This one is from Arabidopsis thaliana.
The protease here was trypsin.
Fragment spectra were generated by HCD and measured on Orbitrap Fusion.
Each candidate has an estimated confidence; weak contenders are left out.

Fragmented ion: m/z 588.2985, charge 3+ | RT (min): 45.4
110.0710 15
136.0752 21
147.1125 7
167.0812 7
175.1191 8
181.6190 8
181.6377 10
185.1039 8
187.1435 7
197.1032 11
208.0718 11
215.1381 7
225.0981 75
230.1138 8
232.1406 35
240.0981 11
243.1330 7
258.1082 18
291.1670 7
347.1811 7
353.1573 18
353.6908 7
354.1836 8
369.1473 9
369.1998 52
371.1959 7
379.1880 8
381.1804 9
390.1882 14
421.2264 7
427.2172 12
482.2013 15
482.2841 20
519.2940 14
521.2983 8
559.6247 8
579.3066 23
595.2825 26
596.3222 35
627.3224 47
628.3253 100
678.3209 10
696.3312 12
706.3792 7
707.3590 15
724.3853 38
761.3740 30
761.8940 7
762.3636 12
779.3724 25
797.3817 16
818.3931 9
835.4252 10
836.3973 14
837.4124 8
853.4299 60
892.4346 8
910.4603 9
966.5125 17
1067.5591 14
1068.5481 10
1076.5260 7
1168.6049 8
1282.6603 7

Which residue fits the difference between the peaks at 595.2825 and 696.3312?
A gap of 101.0487 fits threonine (T), residue mass 101.0477.

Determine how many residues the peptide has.
A total of 15 residues.

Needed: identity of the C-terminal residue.
Residue: arginine (R).

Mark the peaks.
- 110.0710: imm(H)
- 175.1191: y1
- 185.1039: y3^2
- 187.1435: LT-CO internal
- 197.1032: a2
- 215.1381: LT internal
- 225.0981: b2
- 230.1138: QE-CO internal
- 232.1406: y2
- 240.0981: QE-H2O internal
- 243.1330: EL internal
- 258.1082: QE internal
- 353.1573: b3
- 354.1836: y6-NH3^2
- 369.1998: y3
- 371.1959: QEL internal
- 390.1882: b7-H2O^2
- 427.2172: y7^2
- 482.2013: b4
- 482.2841: y4
- 595.2825: b5
- 596.3222: y5
- 678.3209: b6-H2O
- 696.3312: b6
- 707.3590: y6-NH3
- 724.3853: y6
- 779.3724: b7-H2O
- 797.3817: b7
- 835.4252: y7-H2O
- 836.3973: y7-NH3
- 853.4299: y7
- 910.4603: b8
- 966.5125: y8
- 1067.5591: y9
- 1168.6049: y10

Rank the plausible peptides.
1) SHQELTTIEQNIHGR (near certain, 99%)

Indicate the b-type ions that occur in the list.
b2, b3, b4, b5, b6, b7 and b8.

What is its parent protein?
Polypyrimidine tract-binding protein homolog 3 (At1g43190, Q6ICX4), residues 79 to 93; the same sequence is also encoded elsewhere (other genes: 4).

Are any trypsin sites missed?
No missed cleavages.

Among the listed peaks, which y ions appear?
y1, y2, y3, y4, y5, y6, y7, y8, y9 and y10.